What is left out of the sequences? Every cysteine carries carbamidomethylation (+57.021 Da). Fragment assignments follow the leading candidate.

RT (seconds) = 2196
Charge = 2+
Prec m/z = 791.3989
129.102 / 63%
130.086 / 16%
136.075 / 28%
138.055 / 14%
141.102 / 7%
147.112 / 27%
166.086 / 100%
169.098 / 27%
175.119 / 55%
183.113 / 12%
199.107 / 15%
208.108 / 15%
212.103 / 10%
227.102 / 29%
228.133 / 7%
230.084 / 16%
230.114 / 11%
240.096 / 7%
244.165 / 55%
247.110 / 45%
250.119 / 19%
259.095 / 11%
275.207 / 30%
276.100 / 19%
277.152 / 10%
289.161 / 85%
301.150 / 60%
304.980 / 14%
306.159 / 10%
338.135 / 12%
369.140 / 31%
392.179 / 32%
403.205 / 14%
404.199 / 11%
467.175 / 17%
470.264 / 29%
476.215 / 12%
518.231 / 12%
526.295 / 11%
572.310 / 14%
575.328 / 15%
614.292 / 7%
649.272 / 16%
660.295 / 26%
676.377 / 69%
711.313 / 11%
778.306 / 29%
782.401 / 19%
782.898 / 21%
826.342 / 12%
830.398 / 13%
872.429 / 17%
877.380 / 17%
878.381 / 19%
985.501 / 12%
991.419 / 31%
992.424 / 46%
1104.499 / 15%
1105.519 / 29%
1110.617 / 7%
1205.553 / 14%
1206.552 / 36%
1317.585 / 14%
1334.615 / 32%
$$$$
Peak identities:
ion	m/z
y1+	147.112
y2+	275.207
y7+	872.429
y8+	985.501
y1-H2O+	129.102
y1-NH3+	130.086
b2-H2O+	208.108
b3-NH3+	338.135
b4-NH3+	467.175
b7-NH3+	830.398
parent-H2O++	782.401
parent-NH3++	782.898
Interpretation: QPEEIIHVDMDKK (prob. 90%)
Formula: C68H112N18O23S | Theoretical neutral mass: 1580.7868 Da | Precursor mass error: -2.3 ppm | Intensity explained: 17% | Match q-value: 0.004 | Residues the ladder does not order: Q1-I5, H7-D11

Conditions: Source organism: Mus musculus. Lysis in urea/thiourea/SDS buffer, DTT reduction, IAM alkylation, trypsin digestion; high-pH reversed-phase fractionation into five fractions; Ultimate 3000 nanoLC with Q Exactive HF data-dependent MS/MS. The peptides result from digestion with trypsin. Fragmentation: HCD; instrument: Q Exactive HF.